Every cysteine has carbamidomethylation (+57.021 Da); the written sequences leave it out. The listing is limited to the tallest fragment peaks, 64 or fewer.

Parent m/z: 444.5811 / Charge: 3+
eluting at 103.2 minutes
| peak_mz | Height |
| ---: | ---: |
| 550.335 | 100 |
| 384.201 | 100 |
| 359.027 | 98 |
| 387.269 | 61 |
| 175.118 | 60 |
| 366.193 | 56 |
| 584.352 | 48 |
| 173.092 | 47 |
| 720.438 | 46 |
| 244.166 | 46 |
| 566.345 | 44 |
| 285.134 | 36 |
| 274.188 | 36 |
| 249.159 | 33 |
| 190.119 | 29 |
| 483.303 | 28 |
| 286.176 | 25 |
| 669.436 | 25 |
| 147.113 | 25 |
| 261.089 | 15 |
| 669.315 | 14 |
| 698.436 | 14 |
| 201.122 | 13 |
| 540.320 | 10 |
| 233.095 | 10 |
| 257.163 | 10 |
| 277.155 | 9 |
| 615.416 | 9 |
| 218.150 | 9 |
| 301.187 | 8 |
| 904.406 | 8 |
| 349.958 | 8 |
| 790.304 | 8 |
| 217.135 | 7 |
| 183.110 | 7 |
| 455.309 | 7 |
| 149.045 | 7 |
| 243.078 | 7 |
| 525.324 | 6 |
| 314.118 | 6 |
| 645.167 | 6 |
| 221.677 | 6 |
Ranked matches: {"HFVPMGLYIVR": "99%"}
Modified residues: none
Theoretical neutral mass: 1330.7220 Da
Explained intensity: 49%
Backbone bonds with an ion: 8 of 10
Explained peaks:
175.118: y1
249.159: internal LY-CO
257.163: y2-NH3
274.188: y2
277.155: internal LY
285.134: b2
366.193: b3-H2O
384.201: b3
387.269: y3
550.335: y4
669.315: b6
720.438: y6

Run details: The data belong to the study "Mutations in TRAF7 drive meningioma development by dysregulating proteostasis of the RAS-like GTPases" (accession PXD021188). Taxonomy: Homo sapiens. Recorded for this sample: material: primary meningeal cells; extract: tryptic digest, total proteome. Protein cleavage by trypsin. Mass spectrometer: Q Exactive HF.